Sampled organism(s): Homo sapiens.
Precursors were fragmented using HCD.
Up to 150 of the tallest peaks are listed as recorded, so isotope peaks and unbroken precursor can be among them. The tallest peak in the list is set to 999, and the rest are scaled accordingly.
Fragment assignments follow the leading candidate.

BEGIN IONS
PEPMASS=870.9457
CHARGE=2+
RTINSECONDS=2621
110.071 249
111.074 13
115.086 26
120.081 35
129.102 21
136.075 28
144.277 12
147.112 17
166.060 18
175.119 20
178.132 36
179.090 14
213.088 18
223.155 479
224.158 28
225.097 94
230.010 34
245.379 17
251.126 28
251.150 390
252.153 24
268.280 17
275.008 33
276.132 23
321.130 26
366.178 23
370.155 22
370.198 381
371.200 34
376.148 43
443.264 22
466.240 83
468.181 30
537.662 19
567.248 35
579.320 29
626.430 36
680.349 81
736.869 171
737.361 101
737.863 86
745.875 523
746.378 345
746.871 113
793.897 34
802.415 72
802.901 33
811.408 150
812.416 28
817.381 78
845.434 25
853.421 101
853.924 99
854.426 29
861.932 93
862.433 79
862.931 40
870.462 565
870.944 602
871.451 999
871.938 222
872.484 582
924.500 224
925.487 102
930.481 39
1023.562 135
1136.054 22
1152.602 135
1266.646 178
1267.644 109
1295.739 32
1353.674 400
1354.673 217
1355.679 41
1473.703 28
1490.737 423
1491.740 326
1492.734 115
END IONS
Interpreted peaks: {"175.12": "y1 +R", "466.24": "y4 +GFS", "579.32": "y5 +I", "811.41": "y7 +MT", "924.50": "y8 +I", "1023.56": "y9 +V", "1152.60": "y10 +E", "1266.65": "y11 +N", "1353.67": "y12 +S", "1490.74": "y13 +H", "745.88": "y13^2+", "802.42": "y14^2+ +I", "251.15": "b2 +HI", "817.38": "b7", "930.48": "b8 +I", "1473.70": "y13-NH3", "736.87": "y13-H2O^2+", "737.36": "y13-NH3^2+", "793.90": "y14-NH3^2+", "370.20": "b3-H2O", "223.16": "a2", "861.93": "prec-H2O^2+", "870.94": "prec^2+", "225.10": "int(HS)", "468.18": "int(HSNE)", "110.07": "imm. H", "120.08": "imm. F", "111.07": "imm. H M+1", "224.16": "a2 M+1", "252.15": "b2 M+1", "371.20": "b3-H2O M+1", "737.86": "y13-NH3^2+ M+1", "746.38": "y13^2+ M+1", "812.42": "y7 M+1", "862.43": "prec-H2O^2+ M+1", "862.93": "prec-H2O^2+ M+2", "871.45": "prec^2+ M+1", "1267.64": "y11 M+1", "1354.67": "y12 M+1", "1355.68": "y12 M+2", "1491.74": "y13 M+1", "1492.73": "y13 M+2"}
Suggested sequence: HIHSNEVIMTIGFSR 0.99
Mods: none
Molecular formula: C76H121N23O22S
Mass error: -0.5 ppm
Backbone bonds with an ion: 11 of 14
Protein match: Translation initiation factor eIF2B subunit beta (EIF2B2, P49770)
Residues: 158-172
Protein's organism: Homo sapiens